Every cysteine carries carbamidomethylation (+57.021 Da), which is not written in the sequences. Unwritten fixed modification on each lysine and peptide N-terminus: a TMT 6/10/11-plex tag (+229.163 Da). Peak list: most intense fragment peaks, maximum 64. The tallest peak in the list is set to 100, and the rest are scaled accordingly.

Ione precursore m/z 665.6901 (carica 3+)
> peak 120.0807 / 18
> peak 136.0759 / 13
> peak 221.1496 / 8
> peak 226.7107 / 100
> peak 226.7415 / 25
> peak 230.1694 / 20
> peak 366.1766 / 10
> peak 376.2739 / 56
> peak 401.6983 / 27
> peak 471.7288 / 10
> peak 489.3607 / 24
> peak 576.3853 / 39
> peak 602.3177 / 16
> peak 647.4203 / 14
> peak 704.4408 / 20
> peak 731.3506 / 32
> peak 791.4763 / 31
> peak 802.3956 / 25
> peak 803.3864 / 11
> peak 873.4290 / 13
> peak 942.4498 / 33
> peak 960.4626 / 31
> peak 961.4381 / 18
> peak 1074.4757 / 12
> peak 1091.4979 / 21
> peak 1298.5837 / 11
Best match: GWEEAASMLSGASIK
Conf.: 99%
Mods: only the fixed ones
Molecular formula: C82[13C]8H145N19[15N]2O27S
Precursor error: -3.2 ppm
Intensity explained: 61%
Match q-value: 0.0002
Residues the ladder does not order: G1-E3
Explained peaks: 376.2739 is y1; 489.3607 is y2; 576.3853 is y3; 647.4203 is y4; 704.4408 is y5; 791.4763 is y6; 602.3177 is b3; 731.3506 is b4; 802.3956 is b5; 873.4290 is b6; 960.4626 is b7; 1091.4979 is b8; 942.4498 is b7-H2O; 230.1694 is intact tag; 803.3864 is b5 isotope

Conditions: Material from Arabidopsis thaliana was analysed. Sample details: material: whole seedlings. Protein cleavage by trypsin. Instrument: Q Exactive; fragmentation: HCD.